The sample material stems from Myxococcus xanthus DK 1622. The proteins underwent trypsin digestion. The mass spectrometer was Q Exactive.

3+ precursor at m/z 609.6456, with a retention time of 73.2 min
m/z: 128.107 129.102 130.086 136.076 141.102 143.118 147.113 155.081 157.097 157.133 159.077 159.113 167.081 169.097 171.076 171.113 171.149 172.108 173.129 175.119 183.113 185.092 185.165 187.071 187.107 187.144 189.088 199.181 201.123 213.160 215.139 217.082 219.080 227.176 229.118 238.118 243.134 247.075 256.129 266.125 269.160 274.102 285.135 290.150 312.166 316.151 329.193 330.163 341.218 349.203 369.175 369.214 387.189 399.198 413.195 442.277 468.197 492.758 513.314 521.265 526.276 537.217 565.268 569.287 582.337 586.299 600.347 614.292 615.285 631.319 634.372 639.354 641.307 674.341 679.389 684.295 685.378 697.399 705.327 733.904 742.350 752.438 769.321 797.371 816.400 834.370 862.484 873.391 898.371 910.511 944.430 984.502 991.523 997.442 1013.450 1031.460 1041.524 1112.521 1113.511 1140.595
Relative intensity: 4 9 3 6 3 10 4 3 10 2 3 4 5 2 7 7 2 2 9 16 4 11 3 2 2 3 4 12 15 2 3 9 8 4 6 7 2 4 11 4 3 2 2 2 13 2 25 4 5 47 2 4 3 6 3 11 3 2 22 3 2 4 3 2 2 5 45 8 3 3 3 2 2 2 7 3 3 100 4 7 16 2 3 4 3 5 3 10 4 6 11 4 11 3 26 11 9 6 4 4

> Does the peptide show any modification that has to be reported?
Negative.

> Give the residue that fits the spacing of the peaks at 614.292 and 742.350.
They sit 128.058 apart, and that matches glutamine (Q) (residue mass 128.059).

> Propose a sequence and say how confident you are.
TDLFHQMASVPSALPGR
Estimated confidence: 0.99
Next best: nothing close

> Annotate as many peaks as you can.
155.081 → internal-PG
157.097 → internal-PS-CO
159.077 → internal-AS
159.113 → internal-SV-CO
167.081 → internal-PS-H2O
169.097 → internal-SV-H2O
175.119 → y1
185.092 → internal-PS
187.107 → internal-SV
189.088 → a2
201.123 → internal-DL-CO
217.082 → b2
229.118 → internal-DL
238.118 → internal-PSA-H2O
256.129 → internal-PSA
266.125 → internal-HQ
285.135 → internal-FH
312.166 → y3-NH3
329.193 → y3
330.163 → b3
349.203 → y7^2
369.214 → internal-PSAL
413.195 → internal-FHQ
442.277 → y4
513.314 → y5
526.276 → internal-LFHQ
582.337 → y6-H2O
586.299 → a5
600.347 → y6
614.292 → b5
679.389 → y7-H2O
697.399 → y7
742.350 → b6
873.391 → b7
944.430 → b8
1013.450 → b9-H2O
1031.460 → b9
1112.521 → b10-H2O
1113.511 → b10-NH3